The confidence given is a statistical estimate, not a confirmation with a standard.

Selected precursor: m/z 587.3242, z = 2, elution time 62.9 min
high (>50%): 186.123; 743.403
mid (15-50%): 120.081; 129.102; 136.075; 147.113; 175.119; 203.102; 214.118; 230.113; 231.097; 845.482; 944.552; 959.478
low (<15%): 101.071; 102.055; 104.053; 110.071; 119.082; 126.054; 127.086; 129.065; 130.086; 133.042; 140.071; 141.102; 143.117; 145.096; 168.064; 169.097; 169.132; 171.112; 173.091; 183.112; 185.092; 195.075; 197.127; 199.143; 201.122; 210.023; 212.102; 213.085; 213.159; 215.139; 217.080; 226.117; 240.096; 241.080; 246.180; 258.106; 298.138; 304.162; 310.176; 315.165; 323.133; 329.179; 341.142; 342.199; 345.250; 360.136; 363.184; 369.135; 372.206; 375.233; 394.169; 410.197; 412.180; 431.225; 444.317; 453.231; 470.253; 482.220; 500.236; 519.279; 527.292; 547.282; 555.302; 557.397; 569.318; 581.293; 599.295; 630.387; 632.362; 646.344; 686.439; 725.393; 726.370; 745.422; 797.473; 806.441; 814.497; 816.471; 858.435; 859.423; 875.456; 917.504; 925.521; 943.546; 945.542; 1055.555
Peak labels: 101.071 (Imm-Q), 102.055 (Imm-E), 129.102 (y1-H2O), 130.086 (y1-NH3), 147.113 (y1), 203.102 (a2), 213.085 (b2-H2O), 231.097 (b2), 246.180 (y2), 345.250 (y3), 360.136 (b3), 444.317 (y4), 557.397 (y5), 686.439 (y6), 797.473 (y7-NH3), 814.497 (y7), 925.521 (y8-H2O), 943.546 (y8), 1055.555 (y9-NH3)
Ranked matches:
1. TEEQEIVVVK (prob. 0.99)
Modifications: none
Calculated mass: 1172.6289 Da
Error: +4.2 ppm
Intensity explained: 24%
Bonds covered: 8 of 9
Neutral mass: 1172.634 Da
Probable co-eluting peptide: NVTDPVGDVTR [z=2] - 175.119 (y1), 214.118 (b2), 315.165 (b3), 375.233 (y3), 547.282 (y5), 743.403 (y7), 858.435 (y8), 959.478 (y9)

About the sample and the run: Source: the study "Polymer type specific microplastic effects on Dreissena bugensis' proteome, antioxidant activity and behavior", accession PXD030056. The material is from Dreissena rostriformis bugensis. Conditions of this sample: material: digestive gland. Digestion protease: trypsin. For these measurements the instrument was Q Exactive HF-X.